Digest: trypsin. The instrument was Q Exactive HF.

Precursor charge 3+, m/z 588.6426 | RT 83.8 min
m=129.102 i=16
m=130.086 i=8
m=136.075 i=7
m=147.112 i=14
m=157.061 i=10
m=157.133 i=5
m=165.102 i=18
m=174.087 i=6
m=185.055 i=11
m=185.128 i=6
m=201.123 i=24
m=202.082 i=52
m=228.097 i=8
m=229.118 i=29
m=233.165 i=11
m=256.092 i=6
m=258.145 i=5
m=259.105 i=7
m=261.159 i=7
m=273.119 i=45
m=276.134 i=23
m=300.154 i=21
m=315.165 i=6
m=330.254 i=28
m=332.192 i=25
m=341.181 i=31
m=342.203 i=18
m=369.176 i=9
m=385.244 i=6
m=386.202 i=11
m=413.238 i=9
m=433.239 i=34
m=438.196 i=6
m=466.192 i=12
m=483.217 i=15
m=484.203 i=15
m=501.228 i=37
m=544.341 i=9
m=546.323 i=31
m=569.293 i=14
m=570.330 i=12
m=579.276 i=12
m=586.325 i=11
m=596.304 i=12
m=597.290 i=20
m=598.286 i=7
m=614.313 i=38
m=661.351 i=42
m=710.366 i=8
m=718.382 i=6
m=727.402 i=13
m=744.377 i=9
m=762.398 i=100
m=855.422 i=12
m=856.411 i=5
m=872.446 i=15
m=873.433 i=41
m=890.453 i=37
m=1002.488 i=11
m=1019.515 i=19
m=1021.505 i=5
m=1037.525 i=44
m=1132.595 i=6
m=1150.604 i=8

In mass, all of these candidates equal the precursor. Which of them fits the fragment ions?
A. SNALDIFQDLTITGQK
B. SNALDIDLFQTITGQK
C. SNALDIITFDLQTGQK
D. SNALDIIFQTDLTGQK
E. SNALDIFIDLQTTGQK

Answer: D

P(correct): 99%
Peaks accounted for: 762.398: y7; 202.082: b2; 273.119: b3; 1037.525: y9; 661.351: y6; 873.433: y8-NH3; 614.313: b6; 501.228: b5; 890.453: y8; 433.239: y4; 546.323: y5; 229.118: int LD; 332.192: y3; 201.123: int LD-CO; 276.134: int FQ; 300.154: int ALD; 597.290: b6-NH3; 1019.515: y9-H2O; 342.203: int LDI; 129.102: y1-H2O; 483.217: b5-H2O; 872.446: y8-H2O; 484.203: b5-NH3; 147.112: y1; 727.402: b7; 596.304: b6-H2O; 386.202: b4; 233.165: int IF-CO; 185.055: b2-NH3; 369.176: b4-NH3; 413.238: int ALDI; 710.366: b7-NH3; 1150.604: y10; 130.086: y1-NH3; 261.159: int IF; 315.165: y3-NH3; 1132.595: y10-H2O; 256.092: b3-NH3; 185.128: int AL; 174.087: a2; 157.133: int AL-CO; 258.145: y2-NH3